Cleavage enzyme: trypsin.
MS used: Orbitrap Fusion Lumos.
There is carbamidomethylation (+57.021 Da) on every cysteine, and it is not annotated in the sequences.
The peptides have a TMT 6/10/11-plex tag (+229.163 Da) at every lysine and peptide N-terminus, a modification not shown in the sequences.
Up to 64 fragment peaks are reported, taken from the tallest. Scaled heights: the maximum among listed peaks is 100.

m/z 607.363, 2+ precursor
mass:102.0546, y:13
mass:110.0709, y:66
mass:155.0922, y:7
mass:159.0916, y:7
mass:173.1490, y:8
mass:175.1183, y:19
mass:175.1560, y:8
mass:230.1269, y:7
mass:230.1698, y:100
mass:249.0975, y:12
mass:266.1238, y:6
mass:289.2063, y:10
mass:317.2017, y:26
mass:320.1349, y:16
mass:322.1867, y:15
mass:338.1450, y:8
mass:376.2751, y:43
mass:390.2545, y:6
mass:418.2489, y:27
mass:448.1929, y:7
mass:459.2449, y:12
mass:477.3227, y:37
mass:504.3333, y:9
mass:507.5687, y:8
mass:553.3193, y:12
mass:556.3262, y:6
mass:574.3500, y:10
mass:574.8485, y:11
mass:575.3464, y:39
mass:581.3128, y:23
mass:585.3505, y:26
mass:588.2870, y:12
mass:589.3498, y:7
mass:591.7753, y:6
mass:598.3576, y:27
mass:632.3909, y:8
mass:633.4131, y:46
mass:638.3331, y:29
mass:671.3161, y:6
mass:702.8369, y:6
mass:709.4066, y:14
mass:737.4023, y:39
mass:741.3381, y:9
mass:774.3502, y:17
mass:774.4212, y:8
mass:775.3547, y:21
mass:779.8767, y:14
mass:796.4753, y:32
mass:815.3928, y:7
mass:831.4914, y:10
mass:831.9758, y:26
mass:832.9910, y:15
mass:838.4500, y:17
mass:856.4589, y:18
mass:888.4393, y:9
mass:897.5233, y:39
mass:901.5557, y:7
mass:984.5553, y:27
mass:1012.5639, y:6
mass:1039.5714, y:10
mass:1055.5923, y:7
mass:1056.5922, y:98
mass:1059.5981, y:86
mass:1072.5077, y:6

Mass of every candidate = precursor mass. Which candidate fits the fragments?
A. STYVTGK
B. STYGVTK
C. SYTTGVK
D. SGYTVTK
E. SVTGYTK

The answer is B, STYGVTK. Match counts for b and y ions: 8 for A, 11 for B, 6 for C, 7 for D and 7 for E.

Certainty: firm, 99%
Interpreted peaks:
intact tag: 230.1698
a1: 289.2063
b1: 317.2017
y1: 376.2751
a2: 390.2545
b2: 418.2489
y2: 477.3227
a3: 553.3193
b3: 581.3128
prec-H2O²⁺: 598.3576
y4: 633.4131
b4: 638.3331
a5: 709.4066
b5: 737.4023
y5: 796.4753
b6: 838.4500
y6: 897.5233